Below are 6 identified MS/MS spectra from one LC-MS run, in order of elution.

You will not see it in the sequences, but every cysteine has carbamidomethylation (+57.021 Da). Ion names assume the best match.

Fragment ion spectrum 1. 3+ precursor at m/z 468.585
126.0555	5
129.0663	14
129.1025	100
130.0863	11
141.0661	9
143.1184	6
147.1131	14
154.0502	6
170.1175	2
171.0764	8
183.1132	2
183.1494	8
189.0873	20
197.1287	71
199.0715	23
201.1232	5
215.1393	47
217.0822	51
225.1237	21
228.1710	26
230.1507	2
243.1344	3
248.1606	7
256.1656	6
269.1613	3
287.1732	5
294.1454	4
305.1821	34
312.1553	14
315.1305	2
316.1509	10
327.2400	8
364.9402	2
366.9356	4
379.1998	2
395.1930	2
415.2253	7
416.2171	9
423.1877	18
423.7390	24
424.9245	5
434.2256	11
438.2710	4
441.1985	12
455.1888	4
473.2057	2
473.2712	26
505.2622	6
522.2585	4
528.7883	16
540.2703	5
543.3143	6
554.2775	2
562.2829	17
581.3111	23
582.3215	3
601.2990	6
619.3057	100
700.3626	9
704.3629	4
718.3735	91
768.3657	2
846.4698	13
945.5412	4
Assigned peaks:
- 619.3057: y7
- 129.1025: y1-H2O
- 718.3735: y8
- 217.0822: int SE
- 215.1393: a2
- 305.1821: y3
- 228.1710: int KV
- 423.7390: y9 2+
- 581.3111: y12 2+
- 199.0715: int SE-H2O
- 225.1237: b2-H2O
- 189.0873: int SE-CO
- 562.2829: y6
- 147.1131: y1
- 129.0663: int GA
- 846.4698: y9
- 434.2256: y4
- 130.0863: y1-NH3
- 316.1509: int VSE
- 416.2171: y4-H2O
- 700.3626: y8-H2O
- 248.1606: y2
- 415.2253: y9-NH3 2+
- 505.2622: y5
- 601.2990: y7-H2O
- 540.2703: b5-H2O
- 287.1732: y3-H2O
- 243.1344: b2
- 230.1507: y2-H2O
- 315.1305: int GGAE
Best candidate: Q[Deamidated]LVSEKVGGAEGTK
Reliability: firm, 99%
Calculated monoisotopic mass: 1402.7304 Da
Intensity explained: 72%
Bond coverage: 10 of 13
Taxon: Homo sapiens

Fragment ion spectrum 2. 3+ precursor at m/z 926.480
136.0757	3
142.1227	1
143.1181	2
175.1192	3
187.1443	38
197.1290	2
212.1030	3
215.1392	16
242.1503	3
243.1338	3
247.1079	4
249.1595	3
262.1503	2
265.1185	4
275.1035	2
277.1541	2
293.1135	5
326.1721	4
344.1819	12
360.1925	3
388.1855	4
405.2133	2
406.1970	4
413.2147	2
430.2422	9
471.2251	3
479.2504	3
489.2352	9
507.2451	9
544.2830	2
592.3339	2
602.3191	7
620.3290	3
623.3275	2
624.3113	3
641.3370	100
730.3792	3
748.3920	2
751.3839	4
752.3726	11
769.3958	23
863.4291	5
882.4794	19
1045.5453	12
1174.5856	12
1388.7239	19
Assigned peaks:
- 641.3370: y6
- 769.3958: y7
- 1388.7239: y12
- 882.4794: y8
- 215.1392: a2
- 1045.5453: y9
- 344.1819: int TIE
- 1174.5856: y10
- 752.3726: y7-NH3
- 430.2422: y4
- 507.2451: int TIEY
- 293.1135: int EY
- 265.1185: int EY-CO
- 751.3839: y7-H2O
- 388.1855: int IEY-H2O
- 406.1970: int IEY
- 326.1721: int TIE-H2O
- 136.0757: imm. Y
- 242.1503: int LQ
- 624.3113: y6-NH3
- 249.1595: int YL-CO
- 243.1338: b2
- 175.1192: y1
- 212.1030: int PN
- 544.2830: y5
- 413.2147: y4-NH3
- 405.2133: int YLQ
- 262.1503: y2
- 277.1541: int YL
- 275.1035: int EY-H2O
- 623.3275: y6-H2O
Best candidate: [Acetyl]-VTSRAVMEIMTKTIEYLQPNPASR
Reliability: good, 90%
Calculated monoisotopic mass: 2776.4252 Da
Intensity explained: 78%
Bond coverage: 11 of 23
Taxon: Homo sapiens

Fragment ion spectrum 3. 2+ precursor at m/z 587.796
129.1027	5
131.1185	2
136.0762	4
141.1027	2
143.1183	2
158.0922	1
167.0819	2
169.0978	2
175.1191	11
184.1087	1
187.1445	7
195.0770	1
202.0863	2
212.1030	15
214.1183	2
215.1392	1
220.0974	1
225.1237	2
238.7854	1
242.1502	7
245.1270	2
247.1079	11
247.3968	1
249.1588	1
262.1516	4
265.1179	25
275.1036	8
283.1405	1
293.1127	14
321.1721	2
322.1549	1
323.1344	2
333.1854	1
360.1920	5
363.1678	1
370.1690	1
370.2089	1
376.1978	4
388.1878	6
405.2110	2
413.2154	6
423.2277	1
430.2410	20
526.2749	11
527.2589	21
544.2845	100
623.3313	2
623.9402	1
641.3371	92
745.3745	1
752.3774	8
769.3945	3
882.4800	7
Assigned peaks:
- 544.2845: y5
- 641.3371: y6
- 265.1179: a2
- 527.2589: y5-NH3
- 430.2410: y4
- 212.1030: int PN
- 293.1127: b2
- 526.2749: y5-H2O
- 175.1191: y1
- 275.1036: b2-H2O
- 242.1502: int LQ
- 882.4800: y8
- 388.1878: b3-H2O
- 413.2154: y4-NH3
- 136.0762: imm. Y
- 376.1978: y7-H2O 2+
- 262.1516: y2
- 769.3945: y7
- 623.3313: y6-H2O
- 245.1270: y2-NH3
- 141.1027: int PA-CO
- 169.0978: int PA
- 405.2110: int YLQ
- 321.1721: y6 2+
- 158.0922: y1-NH3
- 283.1405: int NPA
- 333.1854: y3
- 184.1087: int PN-CO
Best candidate: EYLQPNPASR
Reliability: firm, 99%
Calculated monoisotopic mass: 1173.5778 Da
Intensity explained: 85%
Bond coverage: 8 of 9

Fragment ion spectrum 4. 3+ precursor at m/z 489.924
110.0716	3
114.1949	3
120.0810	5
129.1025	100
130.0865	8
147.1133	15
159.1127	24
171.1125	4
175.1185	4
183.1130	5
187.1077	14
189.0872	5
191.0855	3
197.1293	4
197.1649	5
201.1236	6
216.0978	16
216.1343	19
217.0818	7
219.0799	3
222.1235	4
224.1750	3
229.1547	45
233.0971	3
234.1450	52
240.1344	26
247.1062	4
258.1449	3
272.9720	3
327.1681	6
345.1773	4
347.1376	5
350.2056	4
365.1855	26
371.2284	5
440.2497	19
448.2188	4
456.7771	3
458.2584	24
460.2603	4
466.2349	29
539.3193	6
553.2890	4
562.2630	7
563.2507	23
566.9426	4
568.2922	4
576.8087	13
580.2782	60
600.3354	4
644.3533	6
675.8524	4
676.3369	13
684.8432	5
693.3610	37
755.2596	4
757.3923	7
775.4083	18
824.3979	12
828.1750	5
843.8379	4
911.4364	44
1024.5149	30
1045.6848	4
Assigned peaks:
- 129.1025: y1-H2O
- 580.2782: y5
- 234.1450: y2
- 911.4364: y8
- 693.3610: y6
- 1024.5149: y9
- 466.2349: y4
- 365.1855: y3
- 563.2507: y5-NH3
- 216.1343: y2-H2O
- 775.4083: b7
- 216.0978: int NT
- 147.1133: y1
- 676.3369: y6-NH3
- 576.8087: y10 2+
- 824.3979: y7
- 130.0865: y1-NH3
- 562.2630: y5-H2O
- 757.3923: b7-H2O
- 201.1236: int LS
- 347.1376: int NTM
- 183.1130: int LS-H2O
- 460.2603: int KLSM
- 448.2188: y4-H2O
- 568.2922: y10-NH3 2+
- 219.0799: int SM
- 233.0971: int TM
- 191.0855: int SM-CO
Best candidate: SR[Deamidated]AKLSMINTMSK
Reliability: good, 85%
Calculated monoisotopic mass: 1466.7585 Da
Intensity explained: 67%
Bond coverage: 10 of 12
Taxon: Homo sapiens

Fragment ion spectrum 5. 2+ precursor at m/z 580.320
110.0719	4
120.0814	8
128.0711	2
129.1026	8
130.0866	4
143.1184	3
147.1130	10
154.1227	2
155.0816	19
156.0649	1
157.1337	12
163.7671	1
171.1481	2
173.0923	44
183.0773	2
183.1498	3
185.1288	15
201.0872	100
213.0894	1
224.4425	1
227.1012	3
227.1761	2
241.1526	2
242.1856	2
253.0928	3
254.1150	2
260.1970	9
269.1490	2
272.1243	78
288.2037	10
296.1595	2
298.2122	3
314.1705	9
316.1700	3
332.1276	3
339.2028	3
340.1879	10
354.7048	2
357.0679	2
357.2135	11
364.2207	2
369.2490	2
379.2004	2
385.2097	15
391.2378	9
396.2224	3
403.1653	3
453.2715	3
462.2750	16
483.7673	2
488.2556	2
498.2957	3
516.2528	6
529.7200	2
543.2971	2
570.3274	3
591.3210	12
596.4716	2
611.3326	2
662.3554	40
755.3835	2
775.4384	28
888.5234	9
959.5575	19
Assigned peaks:
- 201.0872: b2
- 272.1243: b3
- 173.0923: a2
- 662.3554: y6
- 775.4384: y7
- 959.5575: y9
- 462.2750: y4
- 385.2097: b4
- 185.1288: int AL
- 591.3210: y5
- 157.1337: int AL-CO
- 357.2135: a4
- 147.1130: y1
- 888.5234: y8
- 314.1705: int EAL
- 260.1970: y2
- 391.2378: y3
- 129.1026: y1-H2O
- 130.0866: y1-NH3
- 403.1653: int AEAM
- 332.1276: int EAM
- 298.2122: int ALL
- 316.1700: int AML
- 498.2957: b5
- 369.2490: int ALLA
- 254.1150: b3-H2O
- 296.1595: y5 2+
- 227.1761: int LL
- 183.0773: b2-H2O
- 242.1856: y2-H2O
Best candidate: AEALLAEAMLK
Reliability: good, 90%
Calculated monoisotopic mass: 1158.6318 Da
Intensity explained: 80%
Bond coverage: 9 of 10
Taxon: Homo sapiens

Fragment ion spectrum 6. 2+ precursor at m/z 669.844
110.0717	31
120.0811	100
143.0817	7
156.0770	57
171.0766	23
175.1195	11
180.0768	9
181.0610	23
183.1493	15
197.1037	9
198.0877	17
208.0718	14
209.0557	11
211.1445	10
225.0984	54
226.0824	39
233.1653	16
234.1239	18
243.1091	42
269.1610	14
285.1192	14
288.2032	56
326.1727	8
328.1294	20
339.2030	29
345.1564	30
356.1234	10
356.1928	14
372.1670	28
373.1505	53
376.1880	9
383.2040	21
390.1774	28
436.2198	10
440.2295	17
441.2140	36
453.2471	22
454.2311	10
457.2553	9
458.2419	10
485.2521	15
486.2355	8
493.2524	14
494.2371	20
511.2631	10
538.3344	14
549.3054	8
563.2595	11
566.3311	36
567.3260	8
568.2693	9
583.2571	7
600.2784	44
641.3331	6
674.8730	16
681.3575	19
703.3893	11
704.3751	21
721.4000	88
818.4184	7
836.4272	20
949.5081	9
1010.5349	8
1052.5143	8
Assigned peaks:
- 120.0811: imm. F
- 721.4000: y6
- 156.0770: y1
- 225.0984: b2-H2O
- 373.1505: b3-NH3
- 600.2784: b5-H2O
- 243.1091: b2
- 226.0824: b2-NH3
- 566.3311: int PLQNL
- 110.0717: imm. H
- 339.2030: int PLQ
- 390.1774: b3
- 372.1670: b3-H2O
- 453.2471: int PLQN
- 383.2040: y3
- 704.3751: y6-NH3
- 494.2371: y4-NH3
- 836.4272: y7
- 485.2521: b4-H2O
- 183.1493: int PL-CO
- 493.2524: y4-H2O
- 356.1928: int LQN
- 269.1610: y2
- 211.1445: int PL
- 511.2631: y4
- 454.2311: int DPLQ
- 376.1880: int FID
- 949.5081: y8
- 326.1727: int IDP
- 486.2355: b4-NH3
- 1052.5143: b9-H2O
- 818.4184: y7-H2O
Best candidate: QNFIDPLQNLH
Reliability: firm, 99%
Calculated monoisotopic mass: 1337.6728 Da
Intensity explained: 64%
Bond coverage: 8 of 10
Taxon: Homo sapiens

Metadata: Source organism: Homo sapiens. Peptide fragmentation: HCD.